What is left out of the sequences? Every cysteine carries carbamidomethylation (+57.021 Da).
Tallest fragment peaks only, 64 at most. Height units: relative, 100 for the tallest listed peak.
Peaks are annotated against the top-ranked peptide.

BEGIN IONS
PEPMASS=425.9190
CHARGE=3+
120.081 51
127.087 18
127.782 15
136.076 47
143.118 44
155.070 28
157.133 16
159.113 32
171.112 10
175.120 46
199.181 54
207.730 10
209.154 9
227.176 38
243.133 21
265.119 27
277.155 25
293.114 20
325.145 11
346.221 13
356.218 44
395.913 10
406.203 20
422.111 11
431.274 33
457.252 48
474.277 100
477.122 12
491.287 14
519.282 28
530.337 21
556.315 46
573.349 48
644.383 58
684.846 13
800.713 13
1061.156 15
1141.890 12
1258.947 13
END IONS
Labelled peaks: 175.120 is y1, 346.221 is y2, 474.277 is y3, 573.349 is y4, 644.383 is y5, 227.176 is b2, 356.218 is b3, 519.282 is b4, 457.252 is y3-NH3, 199.181 is a2, 491.287 is a4, 143.118 is int AV-CO, 171.112 is int AV, 243.133 is int LE, 265.119 is int EY-CO, 277.155 is int YL, 293.114 is int EY, 136.076 is Y immonium
Ranked matches:
#1 ILEYLAVQK(carb)R: 90%
Mods: carbamylation on K9
Backbone bonds with an ion: 8 of 9
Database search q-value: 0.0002
Neutral mass: 1274.735 Da

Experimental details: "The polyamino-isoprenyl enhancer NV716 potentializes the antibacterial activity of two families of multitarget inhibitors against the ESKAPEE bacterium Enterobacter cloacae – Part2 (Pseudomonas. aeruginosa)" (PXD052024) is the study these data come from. Sample origin: Pseudomonas aeruginosa BWHPSA046. Experimental condition: strain: PAO1; material: total cell lysate; extract: streptavidin enrichment of desthiobiotin-clicked proteins. Digestion protease: trypsin. Data acquired on Q Exactive Plus. Fragment peaks have been charge-reduced to 1+ wherever their charge could be determined.